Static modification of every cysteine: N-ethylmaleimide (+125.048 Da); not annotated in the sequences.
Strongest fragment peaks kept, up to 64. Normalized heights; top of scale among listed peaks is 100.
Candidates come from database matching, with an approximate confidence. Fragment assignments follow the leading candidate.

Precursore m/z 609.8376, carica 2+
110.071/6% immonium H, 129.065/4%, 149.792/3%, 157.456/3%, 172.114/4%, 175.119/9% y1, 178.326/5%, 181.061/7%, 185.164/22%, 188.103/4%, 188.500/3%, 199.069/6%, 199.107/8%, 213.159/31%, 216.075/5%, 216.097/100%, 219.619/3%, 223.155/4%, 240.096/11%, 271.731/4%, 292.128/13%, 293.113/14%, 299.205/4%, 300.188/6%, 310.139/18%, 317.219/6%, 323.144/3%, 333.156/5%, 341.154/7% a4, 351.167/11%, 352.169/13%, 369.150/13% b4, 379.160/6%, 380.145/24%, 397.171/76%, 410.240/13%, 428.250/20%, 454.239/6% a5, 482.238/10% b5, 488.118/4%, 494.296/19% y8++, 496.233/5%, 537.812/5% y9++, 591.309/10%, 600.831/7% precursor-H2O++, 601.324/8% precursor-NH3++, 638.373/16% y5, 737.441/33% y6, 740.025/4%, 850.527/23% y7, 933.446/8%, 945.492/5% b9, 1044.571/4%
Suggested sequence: SGSHIVNHLVR, secure, 99%
Modifications: none; Chemical formula: C52H87N19O15; Calculated monoisotopic mass: 1217.6629 Da; Explained intensity: 25%; Cleavages seen: 7 of 10; Residues the ladder does not order: S1-G2, N7-L9

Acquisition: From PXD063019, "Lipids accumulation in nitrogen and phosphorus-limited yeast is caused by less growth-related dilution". Species in the dataset: Yarrowia lipolytica and Rhodotorula toruloides. Conditions of this sample: strain: IFO0880; material: cells; method: label-free data-dependent acquisition, Orbitrap Fusion Lumos. The proteins had been digested by trypsin. The spectra were recorded with HCD fragmentation.